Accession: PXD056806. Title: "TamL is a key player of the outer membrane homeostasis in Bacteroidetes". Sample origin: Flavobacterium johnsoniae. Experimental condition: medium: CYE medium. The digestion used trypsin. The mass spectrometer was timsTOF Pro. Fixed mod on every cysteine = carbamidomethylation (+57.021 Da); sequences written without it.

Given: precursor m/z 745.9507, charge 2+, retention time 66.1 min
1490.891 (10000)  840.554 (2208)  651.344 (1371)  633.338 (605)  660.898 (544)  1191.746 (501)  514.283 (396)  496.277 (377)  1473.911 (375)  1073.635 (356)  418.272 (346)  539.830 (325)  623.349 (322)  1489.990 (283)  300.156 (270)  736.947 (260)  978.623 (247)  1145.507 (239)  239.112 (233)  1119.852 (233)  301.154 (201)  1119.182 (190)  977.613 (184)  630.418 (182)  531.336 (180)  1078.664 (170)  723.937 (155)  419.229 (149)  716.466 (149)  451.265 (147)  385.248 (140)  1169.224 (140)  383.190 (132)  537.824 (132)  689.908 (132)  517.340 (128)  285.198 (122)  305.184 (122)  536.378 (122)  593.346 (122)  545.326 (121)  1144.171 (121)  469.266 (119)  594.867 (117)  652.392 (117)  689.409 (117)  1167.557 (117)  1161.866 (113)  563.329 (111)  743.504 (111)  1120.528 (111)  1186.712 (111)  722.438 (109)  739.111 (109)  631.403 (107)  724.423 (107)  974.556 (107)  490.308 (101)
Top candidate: LGEITHPILVLASK [firm, 99%]
Modifications: none
Calculated monoisotopic mass: 1489.8868 Da
Error: +0.0 ppm
Source protein: Nucleotide-diphospho-sugar transferase (SAMN05444388_105259, A0A1M5P715)
Protein positions: 263-276
Peaks accounted for: y3 = 305.184, y4 = 418.272, y5 = 517.340, y6 = 630.418, y7 = 743.504, y8 = 840.554, y9 = 977.613, y10 = 1078.664, y10++ = 539.830, y11 = 1191.746, y12++ = 660.898, y13++ = 689.409, b3 = 300.156, b5 = 514.283, b6 = 651.344, b9 = 974.556, b10 = 1073.635, b11 = 1186.712, y12-NH3++ = 652.392, b5-H2O = 496.277, b6-H2O = 633.338, a6 = 623.349, p-H2O++ = 736.947, p = 1490.891, internal PILVL = 536.378, y13++ M+1 = 689.908